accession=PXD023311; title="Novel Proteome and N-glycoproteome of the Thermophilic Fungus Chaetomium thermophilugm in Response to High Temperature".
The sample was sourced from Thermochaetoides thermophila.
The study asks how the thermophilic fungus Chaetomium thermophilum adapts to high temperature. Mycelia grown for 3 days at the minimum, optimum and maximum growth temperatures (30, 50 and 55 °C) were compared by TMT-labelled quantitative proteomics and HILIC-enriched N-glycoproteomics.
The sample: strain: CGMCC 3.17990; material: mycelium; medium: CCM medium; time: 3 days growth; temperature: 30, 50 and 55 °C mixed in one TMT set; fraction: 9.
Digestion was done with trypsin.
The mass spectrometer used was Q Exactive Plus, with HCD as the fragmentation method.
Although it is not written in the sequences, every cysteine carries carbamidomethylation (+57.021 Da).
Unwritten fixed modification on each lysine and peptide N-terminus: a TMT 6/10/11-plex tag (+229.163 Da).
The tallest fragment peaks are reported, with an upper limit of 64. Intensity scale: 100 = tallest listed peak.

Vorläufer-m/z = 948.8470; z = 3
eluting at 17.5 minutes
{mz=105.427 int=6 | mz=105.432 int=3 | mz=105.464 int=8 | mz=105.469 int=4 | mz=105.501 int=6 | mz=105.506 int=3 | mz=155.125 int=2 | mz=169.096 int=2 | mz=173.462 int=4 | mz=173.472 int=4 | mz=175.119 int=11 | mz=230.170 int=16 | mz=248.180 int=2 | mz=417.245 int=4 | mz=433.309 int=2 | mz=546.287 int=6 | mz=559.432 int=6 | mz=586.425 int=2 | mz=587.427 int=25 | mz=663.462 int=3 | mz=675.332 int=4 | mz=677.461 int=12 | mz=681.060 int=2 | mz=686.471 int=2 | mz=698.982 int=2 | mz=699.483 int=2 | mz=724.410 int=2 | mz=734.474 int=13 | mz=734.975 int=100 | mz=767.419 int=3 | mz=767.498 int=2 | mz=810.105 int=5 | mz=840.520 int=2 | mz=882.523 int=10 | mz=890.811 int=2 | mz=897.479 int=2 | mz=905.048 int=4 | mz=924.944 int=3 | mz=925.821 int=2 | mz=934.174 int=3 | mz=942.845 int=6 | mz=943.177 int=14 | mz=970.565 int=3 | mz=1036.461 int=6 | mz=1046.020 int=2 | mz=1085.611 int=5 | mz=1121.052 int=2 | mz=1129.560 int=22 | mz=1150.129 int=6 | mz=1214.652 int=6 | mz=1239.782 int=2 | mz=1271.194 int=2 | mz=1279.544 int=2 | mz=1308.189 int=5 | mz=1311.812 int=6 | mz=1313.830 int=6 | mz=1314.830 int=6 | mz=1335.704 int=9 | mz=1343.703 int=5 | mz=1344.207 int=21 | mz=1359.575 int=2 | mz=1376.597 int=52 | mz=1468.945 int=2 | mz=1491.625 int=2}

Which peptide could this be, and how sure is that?
1. KPAGALKDPNEMTEEELER - very high, 99%

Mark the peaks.
m/z 175.119: y1
m/z 417.245: y3
m/z 546.287: y4
m/z 675.332: y5
m/z 1036.461: y8
m/z 1279.544: y10
m/z 1376.597: y11
m/z 1491.625: y12
m/z 924.944: y13++
m/z 1129.560: y18++
m/z 587.427: b1
m/z 677.461: b7++
m/z 1468.945: b8
m/z 734.975: b8++
m/z 840.520: b10++
m/z 905.048: b11++
m/z 970.565: b12++
m/z 1085.611: b14++
m/z 1150.129: b15++
m/z 1214.652: b16++
m/z 1271.194: b17++
m/z 1335.704: b18++
m/z 1359.575: y11-NH3
m/z 1121.052: y18-NH3++
m/z 559.432: a1
m/z 942.845: p-H2O+++
m/z 943.177: p-NH3+++
m/z 169.096: int(PA)
m/z 767.498: int(PAGALK)
m/z 230.170: cleaved tag